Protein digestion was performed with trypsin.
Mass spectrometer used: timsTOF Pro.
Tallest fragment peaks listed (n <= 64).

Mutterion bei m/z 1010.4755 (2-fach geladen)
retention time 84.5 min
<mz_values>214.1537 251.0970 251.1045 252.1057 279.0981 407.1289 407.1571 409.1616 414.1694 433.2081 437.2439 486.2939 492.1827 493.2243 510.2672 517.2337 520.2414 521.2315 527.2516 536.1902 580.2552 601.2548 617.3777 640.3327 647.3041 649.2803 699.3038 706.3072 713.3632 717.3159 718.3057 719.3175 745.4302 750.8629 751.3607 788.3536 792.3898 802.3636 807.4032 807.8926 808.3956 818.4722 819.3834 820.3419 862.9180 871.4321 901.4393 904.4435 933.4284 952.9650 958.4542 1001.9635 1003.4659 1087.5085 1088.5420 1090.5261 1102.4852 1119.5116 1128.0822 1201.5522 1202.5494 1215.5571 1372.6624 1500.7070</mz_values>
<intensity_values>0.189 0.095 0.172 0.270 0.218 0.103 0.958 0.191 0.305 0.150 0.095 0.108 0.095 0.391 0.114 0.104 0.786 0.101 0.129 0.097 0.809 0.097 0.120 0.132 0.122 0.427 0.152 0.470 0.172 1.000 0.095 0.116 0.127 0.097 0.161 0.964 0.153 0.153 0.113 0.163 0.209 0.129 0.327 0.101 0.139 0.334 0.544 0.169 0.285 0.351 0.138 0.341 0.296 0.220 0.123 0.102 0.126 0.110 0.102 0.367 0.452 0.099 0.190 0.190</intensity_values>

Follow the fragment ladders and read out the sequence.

The 2+ precursor ion, m/z 1010.4755, has neutral mass 2018.936 Da.

Reading from the C-terminal end, the y series starts at water plus a proton (19.018):
y(n) 493.2243: +474.2065 = a gap (residues unknown)
y(n) 580.2552: +87.0309 = S
y(n) 717.3159: +137.0607 = H
y(n) 788.3536: +71.0377 = A
y(n) 901.4393: +113.0857 = L/I
y(n) 1087.5085: +186.0692 = W
y(n) 1201.5522: +114.0437 = N
y(n) 1500.7070: +299.1548 = a gap consistent with L/I + W
From the last y ion to the whole peptide (MH+): 519.24 = a gap (residues unknown)

b-ion series, N-terminus onward, starting at 1.007 (a proton):
b2 279.0981: +278.0908 = a gap consistent with D + Y, or F + M, or M + M(+15.99)
b3 407.1571: +128.0590 = Q
b4 520.2414: +113.0843 = L/I
b5 649.2803: +129.0389 = E
b6 706.3072: +57.0269 = G
b7 819.3834: +113.0762 = L/I
b8 933.4284: +114.0450 = N
b9 1119.5116: +186.0832 = W

Partial sequence: {278.0908}QLEGLNWLAHS{474.2065}. Read L as L or I.

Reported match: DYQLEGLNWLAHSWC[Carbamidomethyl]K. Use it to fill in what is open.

The gap of 278.0908 is DY, calculated 278.090.
The gap of 474.2065 is WC[Carbamidomethyl]K, calculated 474.205.
Calculated mass 2018.931 Da; observed 2018.936 Da.

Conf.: 0.99
Ion assignments: {"717.3159": "y5", "788.3536": "y6", "407.1571": "b3", "580.2552": "y4", "520.2414": "b4", "901.4393": "y7", "706.3072": "b6", "1202.5494": "y9 iso1", "649.2803": "b5", "493.2243": "y3", "1201.5522": "y9", "952.9650": "y15^2", "1001.9635": "precursor-NH3^2", "871.4321": "y14^2", "819.3834": "b7", "933.4284": "b8", "1087.5085": "y8", "279.0981": "b2", "1500.7070": "y12", "251.1045": "a2", "751.3607": "y12^2 iso1", "802.3636": "b7-NH3", "699.3038": "y5-H2O", "862.9180": "y14-NH3^2", "1102.4852": "b9-NH3", "807.4032": "y13^2", "1119.5116": "b9", "1215.5571": "b10-NH3", "750.8629": "y12^2"}